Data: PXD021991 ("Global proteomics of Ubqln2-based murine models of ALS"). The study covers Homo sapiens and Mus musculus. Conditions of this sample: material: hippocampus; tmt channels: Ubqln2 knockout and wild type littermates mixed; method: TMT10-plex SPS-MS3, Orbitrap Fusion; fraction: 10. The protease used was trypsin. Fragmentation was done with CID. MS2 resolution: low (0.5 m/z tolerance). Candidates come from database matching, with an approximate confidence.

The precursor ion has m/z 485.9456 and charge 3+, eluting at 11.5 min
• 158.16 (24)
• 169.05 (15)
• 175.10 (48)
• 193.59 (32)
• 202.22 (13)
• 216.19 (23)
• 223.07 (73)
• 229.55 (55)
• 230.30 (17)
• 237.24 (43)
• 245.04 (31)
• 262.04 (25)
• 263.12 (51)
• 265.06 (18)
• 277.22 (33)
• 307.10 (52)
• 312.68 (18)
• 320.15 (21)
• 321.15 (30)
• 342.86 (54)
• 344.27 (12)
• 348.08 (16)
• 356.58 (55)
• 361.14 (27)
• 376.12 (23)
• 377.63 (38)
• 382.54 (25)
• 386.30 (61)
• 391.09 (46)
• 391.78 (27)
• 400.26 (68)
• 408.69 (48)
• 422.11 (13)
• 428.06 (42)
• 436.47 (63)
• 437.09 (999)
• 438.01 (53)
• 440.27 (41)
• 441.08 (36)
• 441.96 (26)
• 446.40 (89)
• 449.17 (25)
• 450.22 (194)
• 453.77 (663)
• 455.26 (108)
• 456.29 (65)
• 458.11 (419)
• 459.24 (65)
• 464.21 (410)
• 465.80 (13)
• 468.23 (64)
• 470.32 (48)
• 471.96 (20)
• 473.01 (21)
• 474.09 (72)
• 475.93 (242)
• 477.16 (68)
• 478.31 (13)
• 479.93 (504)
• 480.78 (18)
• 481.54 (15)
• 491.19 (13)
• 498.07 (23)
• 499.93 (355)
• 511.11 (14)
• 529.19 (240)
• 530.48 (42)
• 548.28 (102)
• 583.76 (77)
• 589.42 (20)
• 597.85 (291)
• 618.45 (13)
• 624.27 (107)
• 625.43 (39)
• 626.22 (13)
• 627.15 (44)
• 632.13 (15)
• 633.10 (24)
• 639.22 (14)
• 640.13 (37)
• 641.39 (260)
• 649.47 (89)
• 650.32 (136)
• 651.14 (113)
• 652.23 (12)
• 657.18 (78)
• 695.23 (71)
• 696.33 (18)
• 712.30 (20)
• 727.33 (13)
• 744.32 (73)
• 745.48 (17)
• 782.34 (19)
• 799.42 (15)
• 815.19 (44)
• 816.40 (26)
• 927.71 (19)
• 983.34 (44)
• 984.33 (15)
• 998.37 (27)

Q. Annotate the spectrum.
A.
* 175.10 = y1
* 262.04 = y2
* 361.14 = y3
* 386.30 = b1
* 455.26 = b2-H2O or b7-H2O(2+)
* 458.11 = y4
* 459.24 = y4 isotope
* 464.21 = b7(2+)
* 479.93 = p-H2O(3+)
* 499.93 = b8(2+)
* 529.19 = y5
* 548.28 = b9(2+)
* 597.85 = b10(2+)
* 624.27 = b4-NH3
* 625.43 = b4-NH3 isotope
* 641.39 = b4 or b11(2+)
* 657.18 = y6
* 744.32 = y7
* 745.48 = y7 isotope
* 983.34 = y10
* 984.33 = y10 isotope
* 998.37 = b8

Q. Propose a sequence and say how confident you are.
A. (+229.16)-RSPAASQAPVSR (prob. 99%)

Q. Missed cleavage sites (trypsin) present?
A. Yes; the enzyme missed 1, after R1.

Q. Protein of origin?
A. Phosphodiesterase (Pde4b, B1AWC9, Mus musculus), residues 196 to 207.

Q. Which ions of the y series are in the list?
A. y1, y2, y3, y4, y5, y6, y7 and y10.

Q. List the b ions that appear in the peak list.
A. b1, b7, b8, b9 and b10.